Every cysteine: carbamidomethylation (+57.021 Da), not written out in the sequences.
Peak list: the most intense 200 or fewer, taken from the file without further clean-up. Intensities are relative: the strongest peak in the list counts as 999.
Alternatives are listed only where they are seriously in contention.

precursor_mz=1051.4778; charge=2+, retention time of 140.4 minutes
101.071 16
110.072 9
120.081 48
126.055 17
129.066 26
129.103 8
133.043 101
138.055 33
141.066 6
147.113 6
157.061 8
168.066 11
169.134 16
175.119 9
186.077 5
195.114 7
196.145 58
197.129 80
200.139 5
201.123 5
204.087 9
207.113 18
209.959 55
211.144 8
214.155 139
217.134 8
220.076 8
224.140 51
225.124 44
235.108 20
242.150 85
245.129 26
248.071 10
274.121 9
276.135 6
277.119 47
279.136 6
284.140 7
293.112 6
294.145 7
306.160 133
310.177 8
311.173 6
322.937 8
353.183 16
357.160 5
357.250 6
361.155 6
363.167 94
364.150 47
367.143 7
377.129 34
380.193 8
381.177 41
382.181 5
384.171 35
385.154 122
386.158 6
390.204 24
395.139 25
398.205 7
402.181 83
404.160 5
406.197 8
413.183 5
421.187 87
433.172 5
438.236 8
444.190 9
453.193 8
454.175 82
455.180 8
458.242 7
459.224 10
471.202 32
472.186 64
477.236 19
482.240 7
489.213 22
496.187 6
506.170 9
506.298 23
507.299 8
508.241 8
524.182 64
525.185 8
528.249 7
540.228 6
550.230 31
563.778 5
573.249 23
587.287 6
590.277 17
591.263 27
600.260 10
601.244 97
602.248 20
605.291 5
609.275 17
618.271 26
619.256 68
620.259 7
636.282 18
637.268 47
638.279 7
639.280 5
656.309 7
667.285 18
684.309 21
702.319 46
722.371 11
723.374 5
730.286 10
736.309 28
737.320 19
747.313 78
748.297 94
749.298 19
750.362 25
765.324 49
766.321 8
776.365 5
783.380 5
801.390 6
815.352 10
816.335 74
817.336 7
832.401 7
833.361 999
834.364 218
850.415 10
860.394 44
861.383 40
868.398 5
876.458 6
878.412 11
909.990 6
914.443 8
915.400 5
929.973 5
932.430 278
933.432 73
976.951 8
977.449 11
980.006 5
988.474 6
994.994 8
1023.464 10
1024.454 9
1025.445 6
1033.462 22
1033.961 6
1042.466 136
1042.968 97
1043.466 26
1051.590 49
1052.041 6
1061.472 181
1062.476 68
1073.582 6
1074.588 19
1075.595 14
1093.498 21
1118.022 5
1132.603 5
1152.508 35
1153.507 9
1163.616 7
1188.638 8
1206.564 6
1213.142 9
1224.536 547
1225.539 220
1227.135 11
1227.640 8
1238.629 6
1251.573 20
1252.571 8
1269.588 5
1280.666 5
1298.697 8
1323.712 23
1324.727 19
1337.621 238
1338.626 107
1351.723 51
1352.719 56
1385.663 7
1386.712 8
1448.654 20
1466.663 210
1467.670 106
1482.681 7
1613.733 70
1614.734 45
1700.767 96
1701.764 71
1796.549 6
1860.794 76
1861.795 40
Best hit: QLCSFEIYEVPWEDRM
Conf.: 99%
Other candidates: none close
Mods: only the fixed ones
Molecular formula: C94H136N22O29S2
Calculated mass: 2100.9285 Da
Mass error: +6.0 ppm
Source protein: Cystatin-S (CST4, P01036)
Location: 116-131
Precursor neutral mass: 2100.941 Da
Order not fixed by the main ion series: Q1-L2
Assigned peaks: 833.361 is y6; 1224.536 is y9; 932.430 is y7; 1337.621 is y10; 1225.539 is y9 isotope; 834.364 is y6 isotope; 1466.663 is y11; 1061.472 is y8; 214.155 is a2; 1042.466 is parent-H2O²⁺; 306.160 is y2; 385.154 is b3-NH3; 1338.626 is y10 isotope; 1467.670 is y11 isotope; 133.043 is Imm-C(cam); 1042.968 is parent-H2O²⁺ isotope; 1700.767 is y13; 748.297 is b6-NH3; 421.187 is y3; 242.150 is b2; 402.181 is b3; 197.129 is internal-VP; 747.313 is b6-H2O; 1860.794 is y14; 816.335 is y6-NH3; 933.432 is y7 isotope; 1701.764 is y13 isotope; 1613.733 is y12; 619.256 is b5-NH3; 1062.476 is y8 isotope; 524.182 is internal-CSFE; 472.186 is b4-NH3; 224.140 is b2-H2O; 765.324 is b6; 120.081 is Imm-F; 364.150 is internal-SFE; 277.119 is internal-FE; 1614.734 is y12 isotope; 225.124 is b2-NH3; 860.394 is b7-H2O; 1861.795 is y14 isotope; 861.383 is b7-NH3; 1152.508 is b9-H2O; 384.171 is b3-H2O; 377.129 is internal-CSF-H2O; 471.202 is b4-H2O; 550.230 is y4; 736.309 is y5; 1043.466 is parent-H2O²⁺ 2nd isotope; 618.271 is b5-H2O; 395.139 is internal-CSF; 390.204 is internal-FEI; 489.213 is b4; 684.309 is internal-PWEDR; 1448.654 is y11-H2O; 1251.573 is b10-H2O; 235.108 is internal-SF; 749.298 is b6-NH3 isotope; 477.236 is internal-SFEI; 636.282 is b5; 207.113 is internal-SF-CO; 101.071 is a1; 169.134 is internal-VP-CO; 977.449 is b15²⁺ isotope; 878.412 is b7; 1023.464 is b8-H2O; 248.071 is internal-CS; 815.352 is y6-H2O; 850.415 is a7; 274.121 is internal-LC; 1024.454 is b8-NH3; 1153.507 is b9-H2O isotope; 1252.571 is b10-H2O isotope; 525.185 is internal-CSFE isotope; 766.321 is b6 isotope; 220.076 is internal-CS-CO; 406.197 is internal-EIY; 976.951 is b15²⁺; 284.140 is internal-PW; 817.336 is y6-NH3 isotope; 620.259 is b5-NH3 isotope; 361.155 is internal-LCS; 386.158 is b3-NH3 isotope; 293.112 is internal-YE; 404.160 is y3-NH3; 1269.588 is b10; 915.400 is y7-NH3; 413.183 is internal-PWE

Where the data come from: The sample was obtained from Homo sapiens. Sample details: material: stimulated saliva; extract: LysC and trypsin digest; method: nano-LC C18 reversed phase, Q Exactive HF, top12 DDA HCD. The peptide ions were fragmented by HCD.